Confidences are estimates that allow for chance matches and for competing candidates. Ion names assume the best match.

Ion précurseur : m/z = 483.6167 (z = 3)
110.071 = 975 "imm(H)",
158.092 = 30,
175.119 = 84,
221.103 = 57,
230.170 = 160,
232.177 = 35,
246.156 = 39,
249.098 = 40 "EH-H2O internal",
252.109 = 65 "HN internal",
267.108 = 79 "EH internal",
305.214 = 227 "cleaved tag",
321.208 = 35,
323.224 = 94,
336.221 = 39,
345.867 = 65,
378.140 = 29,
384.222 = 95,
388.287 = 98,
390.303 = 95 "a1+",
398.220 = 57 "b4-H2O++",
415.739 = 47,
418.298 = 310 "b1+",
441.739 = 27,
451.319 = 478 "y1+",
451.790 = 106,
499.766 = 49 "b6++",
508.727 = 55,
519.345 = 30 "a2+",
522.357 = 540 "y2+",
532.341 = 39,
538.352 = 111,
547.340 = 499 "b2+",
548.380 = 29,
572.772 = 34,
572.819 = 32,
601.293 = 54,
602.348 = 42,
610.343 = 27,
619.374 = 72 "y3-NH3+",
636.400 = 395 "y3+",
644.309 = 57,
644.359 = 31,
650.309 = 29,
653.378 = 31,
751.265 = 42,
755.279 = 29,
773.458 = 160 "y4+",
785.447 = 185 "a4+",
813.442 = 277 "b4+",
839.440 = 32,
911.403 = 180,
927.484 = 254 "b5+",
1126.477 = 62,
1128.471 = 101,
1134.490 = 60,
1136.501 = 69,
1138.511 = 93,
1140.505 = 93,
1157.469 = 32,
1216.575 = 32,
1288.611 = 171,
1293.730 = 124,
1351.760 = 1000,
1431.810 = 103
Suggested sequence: [+304.2071]-IEEHNAK[+304.2071]
Confidence: 99%
Modifications: a TMTpro tag on the N-terminus and a TMTpro tag on K7; Chemical formula: C51[13C]14H107N13[15N]4O19; From protein: Ketohexokinase (Khk, P97328); Protein positions: 153-159; Taxon: Mus musculus; Observed mass: 1447.828 Da

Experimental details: Sample source (organism): Mus musculus. Experimental condition: strain: C57BL/6J; genotype: wild type; mixed in run: ages 6, 15, 24 and 30 months. The proteins had been digested by trypsin. Run on Orbitrap Fusion Lumos.